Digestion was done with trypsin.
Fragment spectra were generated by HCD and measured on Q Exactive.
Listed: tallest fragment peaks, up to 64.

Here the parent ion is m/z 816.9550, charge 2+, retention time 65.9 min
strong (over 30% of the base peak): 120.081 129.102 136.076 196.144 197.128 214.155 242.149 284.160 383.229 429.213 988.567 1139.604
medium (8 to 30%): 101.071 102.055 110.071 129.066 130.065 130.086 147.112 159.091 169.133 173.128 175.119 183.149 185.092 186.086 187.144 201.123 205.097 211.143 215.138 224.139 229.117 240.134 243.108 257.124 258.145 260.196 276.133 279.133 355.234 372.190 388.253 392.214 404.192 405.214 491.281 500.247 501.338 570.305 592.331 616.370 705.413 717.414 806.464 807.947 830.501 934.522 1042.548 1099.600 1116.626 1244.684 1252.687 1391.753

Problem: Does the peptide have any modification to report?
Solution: None to report.

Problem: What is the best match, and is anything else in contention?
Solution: QIFGAQGTITDLQLK (high, 99%)

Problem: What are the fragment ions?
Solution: 147.112 = y1, 260.196 = y2, 388.253 = y3, 501.338 = y4, 616.370 = y5, 717.414 = y6, 830.501 = y7, 988.567 = y9, 1116.626 = y10, 1244.684 = y12, 1391.753 = y13, 242.149 = b2, 129.102 = y1-H2O, 130.086 = y1-NH3, 1099.600 = y10-NH3, 224.139 = b2-H2O, 372.190 = b3-NH3, 429.213 = b4-NH3, 500.247 = b5-NH3, 101.071 = a1, 214.155 = a2, 807.947 = prec-H2O++, 129.066 = internal GA, 186.086 = internal QG, 187.144 = internal TI-CO, 197.128 = internal TI-H2O, 201.123 = internal DL-CO, 205.097 = internal FG, 215.138 = internal TI, 229.117 = internal DL, 257.124 = internal GAQ, 276.133 = internal FGA, 355.234 = internal LQL, 404.192 = internal FGAQ, 120.081 = immonium F